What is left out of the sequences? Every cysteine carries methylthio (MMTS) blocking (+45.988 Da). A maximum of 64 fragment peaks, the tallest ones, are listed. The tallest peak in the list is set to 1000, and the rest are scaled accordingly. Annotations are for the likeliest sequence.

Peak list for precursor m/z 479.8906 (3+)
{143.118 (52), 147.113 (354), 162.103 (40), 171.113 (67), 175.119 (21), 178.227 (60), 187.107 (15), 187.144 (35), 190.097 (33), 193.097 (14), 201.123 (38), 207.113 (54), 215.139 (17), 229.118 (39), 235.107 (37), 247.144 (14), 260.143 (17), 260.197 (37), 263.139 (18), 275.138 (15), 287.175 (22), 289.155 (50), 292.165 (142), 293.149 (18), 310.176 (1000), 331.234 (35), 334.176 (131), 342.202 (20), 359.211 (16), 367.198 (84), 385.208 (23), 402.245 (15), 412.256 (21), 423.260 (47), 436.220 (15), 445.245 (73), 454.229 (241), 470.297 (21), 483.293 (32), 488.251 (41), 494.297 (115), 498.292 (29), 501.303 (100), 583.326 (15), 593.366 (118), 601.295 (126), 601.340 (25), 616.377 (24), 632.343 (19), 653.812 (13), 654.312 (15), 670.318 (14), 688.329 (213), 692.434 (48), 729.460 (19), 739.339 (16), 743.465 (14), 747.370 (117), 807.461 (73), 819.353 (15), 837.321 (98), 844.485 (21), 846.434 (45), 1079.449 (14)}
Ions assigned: y1 at 147.113 | y2 at 310.176 | y3 at 367.198 | y4 at 454.229 | y5 at 601.295 | y6 at 688.329 | y7 at 837.321 | y9 at 1079.449 | y11++ at 653.812 | b2 at 260.143 | b3 at 359.211 | b4 at 488.251 | b5 at 601.340 | y2-NH3 at 293.149 | y4-H2O at 436.220 | y6-H2O at 670.318 | b5-H2O at 583.326 | b5-H2O++ at 292.165 | b7-H2O at 819.353 | internal VE-CO at 201.123 | internal SF-CO at 207.113 | internal VE at 229.118 | internal SF at 235.107 | internal VEL at 342.202 | internal KVEL at 470.297 | y11++ isotope at 654.312
Proposed sequence: MKVELCSFSGYK 99%
Mods: only the fixed ones; Calculated mass: 1436.6502 Da; Share of listed intensity explained: 62%; Cleavages seen: 11 of 11; Protein: Large ribosomal subunit protein eL24 (Rpl24, Q8BP67); Protein positions: 1-12; Residues whose order the peaks leave open: none
Likely co-fragmented peptide: KTVTAMDVVYALK (3+), giving y2 at 260.197 | y3 at 331.234 | y4 at 494.297 | b5 at 501.303 | y5 at 593.366 | b6 at 632.343 | y6 at 692.434 | b7 at 747.370 | y7 at 807.461 | b8 at 846.434

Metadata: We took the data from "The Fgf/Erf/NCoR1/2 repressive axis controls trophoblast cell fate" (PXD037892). The origin of the sample is Mus musculus. Experimental condition: strain: TSGFP trophoblast stem cell line; material: trophoblast stem cells; genotype: Tbl1x-3xFlag overexpression; treatment: PD0325901; dose: 3 µM; extract: anti-FLAG co-immunoprecipitation of nuclear extract, on-bead digest; method: Orbitrap Fusion Lumos. Proteins were digested with trypsin. The peptide ions were fragmented by HCD.